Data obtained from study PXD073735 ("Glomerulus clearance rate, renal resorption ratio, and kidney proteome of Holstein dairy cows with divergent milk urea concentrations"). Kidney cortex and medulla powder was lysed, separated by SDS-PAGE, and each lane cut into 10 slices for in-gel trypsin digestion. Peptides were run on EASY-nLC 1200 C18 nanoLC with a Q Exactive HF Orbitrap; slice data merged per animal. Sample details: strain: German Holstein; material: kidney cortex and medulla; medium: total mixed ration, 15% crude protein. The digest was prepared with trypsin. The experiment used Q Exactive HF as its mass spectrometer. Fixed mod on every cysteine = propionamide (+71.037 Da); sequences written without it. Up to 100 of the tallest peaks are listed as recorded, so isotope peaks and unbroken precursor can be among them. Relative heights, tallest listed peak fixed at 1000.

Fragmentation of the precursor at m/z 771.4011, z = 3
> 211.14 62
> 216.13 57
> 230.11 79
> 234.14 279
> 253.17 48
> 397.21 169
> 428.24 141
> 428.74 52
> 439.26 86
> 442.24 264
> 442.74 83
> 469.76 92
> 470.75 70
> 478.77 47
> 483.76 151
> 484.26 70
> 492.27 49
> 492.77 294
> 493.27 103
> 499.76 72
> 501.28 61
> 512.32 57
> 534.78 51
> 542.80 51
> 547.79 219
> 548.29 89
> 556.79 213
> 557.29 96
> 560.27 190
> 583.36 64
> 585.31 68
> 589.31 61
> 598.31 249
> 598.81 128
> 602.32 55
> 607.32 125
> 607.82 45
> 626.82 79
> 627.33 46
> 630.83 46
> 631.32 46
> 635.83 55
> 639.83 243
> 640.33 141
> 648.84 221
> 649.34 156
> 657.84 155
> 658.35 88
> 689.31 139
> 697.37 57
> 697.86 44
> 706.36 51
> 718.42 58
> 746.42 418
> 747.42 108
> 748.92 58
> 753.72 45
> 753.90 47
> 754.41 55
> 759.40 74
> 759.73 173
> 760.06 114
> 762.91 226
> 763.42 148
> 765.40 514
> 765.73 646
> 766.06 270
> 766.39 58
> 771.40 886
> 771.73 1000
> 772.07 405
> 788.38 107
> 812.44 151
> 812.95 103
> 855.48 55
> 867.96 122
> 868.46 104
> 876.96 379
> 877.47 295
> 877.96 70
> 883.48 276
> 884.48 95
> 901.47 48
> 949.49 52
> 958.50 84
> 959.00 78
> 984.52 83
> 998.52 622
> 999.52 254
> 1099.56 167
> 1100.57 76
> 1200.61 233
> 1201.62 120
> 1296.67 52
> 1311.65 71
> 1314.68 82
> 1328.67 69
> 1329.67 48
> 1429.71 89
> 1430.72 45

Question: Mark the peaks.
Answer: 234.14 (y2 +SK) | 397.21 (y3 +Y) | 560.27 (y4 +Y) | 689.31 (y5 +E) | 788.38 (y6 +V) | 901.47 (y7 +L) | 998.52 (y8 +P) | 499.76 (y8²⁺) | 1099.56 (y9 +T) | 1200.61 (y10 +T) | 1328.67 (y11 +Q) | 1429.71 (y12 +T) | 512.32 (b4) | 746.42 (b6 +AY) | 883.48 (b7 +H) | 442.24 (b7²⁺) | 984.52 (b8 +T) | 492.77 (b8²⁺) | 556.79 (b9²⁺ +Q) | 607.32 (b10²⁺ +T) | 1314.68 (b11 +T) | 657.84 (b11²⁺) | 706.36 (b12²⁺ +P) | 762.91 (b13²⁺ +L) | 812.44 (b14²⁺ +V) | 876.96 (b15²⁺ +E) | 958.50 (b16²⁺ +Y) | 216.13 (y2-H2O) | 1311.65 (y11-NH3) | 253.17 (b2-NH3) | 483.76 (b8-H2O²⁺) | 547.79 (b9-H2O²⁺) | 598.31 (b10-H2O²⁺) | 1296.67 (b11-H2O) | 648.84 (b11-H2O²⁺) | 697.37 (b12-H2O²⁺) | 697.86 (b12-NH3²⁺) | 753.90 (b13-H2O²⁺) | 867.96 (b15-H2O²⁺) | 949.49 (b16-H2O²⁺) | 718.42 (a6) | 855.48 (a7) | 765.40 (parent-H2O³⁺) | 771.40 (parent³⁺) | 211.14 (PL internal) | 230.11 (TQ internal) | 439.26 (PLVE internal) | 602.32 (PLVEY internal) | 442.74 (b7²⁺+i) | 484.26 (b8-H2O²⁺+i) | 493.27 (b8²⁺+i) | 548.29 (b9-H2O²⁺+i) | 557.29 (b9²⁺+i) | 598.81 (b10-H2O²⁺+i) | 607.82 (b10²⁺+i) | 649.34 (b11-H2O²⁺+i) | 658.35 (b11²⁺+i) | 747.42 (b6+i) | 754.41 (b13-H2O²⁺+i) | 763.42 (b13²⁺+i) | 765.73 (parent-H2O³⁺+i) | 766.06 (parent-H2O³⁺+2i) | 766.39 (parent-H2O³⁺+3i) | 771.73 (parent³⁺+i) | 772.07 (parent³⁺+2i) | 812.95 (b14²⁺+i) | 868.46 (b15-H2O²⁺+i) | 877.47 (b15²⁺+i) | 877.96 (b15²⁺+2i) | 884.48 (b7+i) | 959.00 (b16²⁺+i) | 999.52 (y8+i) | 1100.57 (y9+i) | 1201.62 (y10+i) | 1329.67 (y11+i) | 1430.72 (y12+i)

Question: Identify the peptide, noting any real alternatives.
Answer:
- IRLEAYHTQTTPLVEYYSK, probability 0.99

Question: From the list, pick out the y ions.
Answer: y2, y3, y4, y5, y6, y7, y8, y9, y10, y11 and y12.

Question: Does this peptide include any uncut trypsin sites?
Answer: 1: after R2.